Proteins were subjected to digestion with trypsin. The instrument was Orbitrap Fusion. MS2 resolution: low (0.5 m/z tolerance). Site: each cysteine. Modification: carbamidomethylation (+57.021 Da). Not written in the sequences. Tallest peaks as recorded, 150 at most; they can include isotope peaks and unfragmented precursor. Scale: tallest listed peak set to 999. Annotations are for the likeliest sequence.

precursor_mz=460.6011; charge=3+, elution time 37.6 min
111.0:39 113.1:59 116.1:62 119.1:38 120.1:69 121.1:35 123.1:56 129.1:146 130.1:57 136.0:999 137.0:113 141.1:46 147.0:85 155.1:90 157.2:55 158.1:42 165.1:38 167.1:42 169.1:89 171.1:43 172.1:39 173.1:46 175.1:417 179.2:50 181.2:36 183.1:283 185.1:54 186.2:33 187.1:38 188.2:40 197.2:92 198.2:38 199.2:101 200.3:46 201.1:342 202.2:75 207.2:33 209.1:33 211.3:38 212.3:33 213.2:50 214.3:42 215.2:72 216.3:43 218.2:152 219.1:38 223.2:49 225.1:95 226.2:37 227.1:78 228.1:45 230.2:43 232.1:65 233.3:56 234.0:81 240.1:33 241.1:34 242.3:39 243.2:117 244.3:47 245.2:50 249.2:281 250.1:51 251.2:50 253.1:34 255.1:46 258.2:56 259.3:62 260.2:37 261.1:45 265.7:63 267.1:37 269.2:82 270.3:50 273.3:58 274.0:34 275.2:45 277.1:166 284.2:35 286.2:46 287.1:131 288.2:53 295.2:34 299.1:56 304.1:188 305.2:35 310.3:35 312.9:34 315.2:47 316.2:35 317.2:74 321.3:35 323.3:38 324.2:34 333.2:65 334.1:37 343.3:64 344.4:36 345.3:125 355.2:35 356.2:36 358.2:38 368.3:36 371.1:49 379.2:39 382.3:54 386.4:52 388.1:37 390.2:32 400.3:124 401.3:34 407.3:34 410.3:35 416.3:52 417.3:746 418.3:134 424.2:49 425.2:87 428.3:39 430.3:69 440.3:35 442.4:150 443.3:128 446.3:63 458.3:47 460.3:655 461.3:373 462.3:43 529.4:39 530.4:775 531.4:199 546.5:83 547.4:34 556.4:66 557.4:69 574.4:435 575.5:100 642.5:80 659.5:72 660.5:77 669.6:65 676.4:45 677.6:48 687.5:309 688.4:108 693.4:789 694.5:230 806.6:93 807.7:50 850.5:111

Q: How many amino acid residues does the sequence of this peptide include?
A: It contains 12 residues.

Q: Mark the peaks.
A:
  175.1 y1 +R
  304.1 y2 +E
  417.3 y3 +L
  530.4 y4 +L
  693.4 y5 +Y
  806.6 y6 +L
  230.2 b2 +KT
  317.2 b3 +S
  574.4 b6 +SGL
  687.5 b7 +L
  850.5 b8 +Y
  287.1 y2-NH3
  400.3 y3-NH3
  136.0 imm(Y)
  401.3 y3-NH3 13C
  418.3 y3 13C
  531.4 y4 13C
  575.5 b6 13C
  688.4 b7 13C
  694.5 y5 13C
  807.7 y6 13C

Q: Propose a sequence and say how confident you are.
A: KTSSGLLYLLER (high)

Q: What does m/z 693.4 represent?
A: m/z 693.4 represents y5, namely the last 5 residues (YLLER), charge 1+.

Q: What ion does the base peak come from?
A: The ion imm(Y) accounts for m/z 136.0: the immonium ion of tyrosine.